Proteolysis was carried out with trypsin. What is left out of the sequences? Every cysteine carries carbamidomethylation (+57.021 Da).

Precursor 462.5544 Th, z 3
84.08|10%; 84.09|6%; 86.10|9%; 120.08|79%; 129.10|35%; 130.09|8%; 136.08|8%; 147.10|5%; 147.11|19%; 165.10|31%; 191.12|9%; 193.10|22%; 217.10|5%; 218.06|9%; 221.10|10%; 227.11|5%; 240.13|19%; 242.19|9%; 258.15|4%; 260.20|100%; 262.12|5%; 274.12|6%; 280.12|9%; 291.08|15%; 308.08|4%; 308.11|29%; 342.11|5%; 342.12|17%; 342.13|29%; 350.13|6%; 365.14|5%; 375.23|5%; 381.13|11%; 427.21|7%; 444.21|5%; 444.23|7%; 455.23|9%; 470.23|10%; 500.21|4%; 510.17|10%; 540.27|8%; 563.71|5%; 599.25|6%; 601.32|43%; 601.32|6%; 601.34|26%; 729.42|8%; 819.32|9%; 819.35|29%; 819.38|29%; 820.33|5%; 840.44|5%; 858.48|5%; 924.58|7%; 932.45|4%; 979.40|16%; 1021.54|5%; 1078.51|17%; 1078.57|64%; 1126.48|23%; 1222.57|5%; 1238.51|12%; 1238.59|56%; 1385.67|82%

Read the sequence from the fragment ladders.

Precursor m/z 462.5544 at 3+ works out to 1384.641 Da neutral mass.

With water plus a proton (19.018) as the starting point, the y ladder from the C-terminus reads:
y1 147.11: +128.09 = K
y2 260.20: +113.09 = L/I
y3 375.23: +115.03 = D
y5 601.32: +226.09 = a gap that fits E + P (order open)
y6 729.42: +128.10 = K
y7 858.48: +129.06 = E
y8 1021.54: +163.06 = Y
y9 1078.57: +57.03 = G
y10 1238.59: +160.02 = C(+57.02)
Difference between MH+ and the last y ion: 147.06 = F

The b-ion series, read from the N-terminus, with a start of 1.007 (one proton):
b2 308.11: +307.10 = a gap that fits C(+57.02) + F (order open)
b3 365.14: +57.03 = G
b ion 1126.48: +761.34 = an unresolved gap
(MH+ - H2O) less the final b ion: 241.16 = a gap that fits L/I + Q (order open)

These steps get as far as FCGYEK[gap 226.09]DLK, leaving the gaps open. L stands for leucine or isoleucine, which have the same mass.

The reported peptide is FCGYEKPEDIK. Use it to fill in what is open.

- PE: calculated 226.095, observed 226.09
Peptide mass: 1384.633 Da (calculated).

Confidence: very strong
Annotated peaks:
y2+: 260.20
prec+: 1385.67
F immonium: 120.08
y9+: 1078.57
y10+: 1238.59
y1-H2O+: 129.10
internal-PED: 342.13
b2+: 308.11
b9+: 1126.48
internal-GY-CO: 193.10
y1+: 147.11
internal-CGY: 381.13
internal-GY: 221.10
K-NH3 immonium: 84.08
internal-KPED: 470.23
b4-H2O+: 510.17
a2+: 280.12
internal-CG: 218.06
internal-PEDI: 455.23
y2-H2O+: 242.19
L/I immonium: 86.10
y1-NH3+: 130.09
Y immonium: 136.08
y6+: 729.42
y5+: 601.32
internal-GYE: 350.13
b3+: 365.14
y8+: 1021.54
b9++: 563.71
y7+: 858.48
y7-H2O+: 840.44
y3+: 375.23
internal-PE: 227.11
b10-NH3+: 1222.57
internal-EK: 258.15